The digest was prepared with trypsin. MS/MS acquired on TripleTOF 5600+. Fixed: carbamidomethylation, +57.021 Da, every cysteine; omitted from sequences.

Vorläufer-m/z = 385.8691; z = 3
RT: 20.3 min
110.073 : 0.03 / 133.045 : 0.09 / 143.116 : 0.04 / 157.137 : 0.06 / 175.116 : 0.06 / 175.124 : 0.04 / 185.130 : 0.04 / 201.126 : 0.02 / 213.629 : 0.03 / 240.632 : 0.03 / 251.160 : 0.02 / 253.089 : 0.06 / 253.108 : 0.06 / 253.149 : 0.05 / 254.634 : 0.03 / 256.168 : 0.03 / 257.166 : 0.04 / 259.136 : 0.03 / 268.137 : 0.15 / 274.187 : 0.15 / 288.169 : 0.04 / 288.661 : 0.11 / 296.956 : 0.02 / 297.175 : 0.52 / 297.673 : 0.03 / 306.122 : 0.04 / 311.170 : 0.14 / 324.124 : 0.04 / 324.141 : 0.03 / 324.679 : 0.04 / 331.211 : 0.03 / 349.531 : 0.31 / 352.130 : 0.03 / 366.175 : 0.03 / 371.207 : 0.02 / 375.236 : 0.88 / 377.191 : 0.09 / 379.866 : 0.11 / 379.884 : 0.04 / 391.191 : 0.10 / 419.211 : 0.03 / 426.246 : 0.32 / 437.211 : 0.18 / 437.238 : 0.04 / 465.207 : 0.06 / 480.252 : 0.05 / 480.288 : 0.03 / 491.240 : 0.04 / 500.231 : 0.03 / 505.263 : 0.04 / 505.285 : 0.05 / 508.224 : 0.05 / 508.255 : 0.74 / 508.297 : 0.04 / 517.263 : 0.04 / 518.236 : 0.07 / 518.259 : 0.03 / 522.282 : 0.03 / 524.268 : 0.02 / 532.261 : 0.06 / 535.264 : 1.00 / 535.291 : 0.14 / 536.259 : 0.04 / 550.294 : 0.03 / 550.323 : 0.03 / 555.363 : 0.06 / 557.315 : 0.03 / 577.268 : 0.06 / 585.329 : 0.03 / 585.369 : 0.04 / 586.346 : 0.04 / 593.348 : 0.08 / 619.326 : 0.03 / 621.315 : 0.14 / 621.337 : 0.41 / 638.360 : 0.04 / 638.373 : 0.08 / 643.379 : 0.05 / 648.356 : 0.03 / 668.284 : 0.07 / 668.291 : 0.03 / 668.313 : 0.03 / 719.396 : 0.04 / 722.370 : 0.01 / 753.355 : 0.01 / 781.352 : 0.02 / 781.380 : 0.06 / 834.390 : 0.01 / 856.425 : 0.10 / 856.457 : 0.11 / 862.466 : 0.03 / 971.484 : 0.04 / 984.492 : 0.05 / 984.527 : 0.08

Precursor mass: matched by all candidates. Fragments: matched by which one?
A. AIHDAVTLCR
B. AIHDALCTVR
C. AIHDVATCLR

B - AIHDALCTVR. Per candidate, the matched b and y ions number 10 for A, 18 for B and 6 for C.

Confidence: 99%
Ions assigned:
110.073  imm(H)
133.045  imm(C(cam))
175.116  y1
185.130  b2
201.126  internal TV
254.634  b5^2+
257.166  y2-NH3
259.136  y4-H2O^2+
268.137  y4^2+
274.187  y2
311.170  b6^2+
324.679  y5^2+
366.175  internal IHD
375.236  y3
379.866  prec-H2O^3+
391.191  b7^2+
419.211  b4-H2O
437.211  b4
491.240  b9^2+
508.255  b5
517.263  y4-H2O
518.236  y4-NH3
535.264  y4
621.337  b6
648.356  y5
719.396  y6
781.380  b7
971.484  y8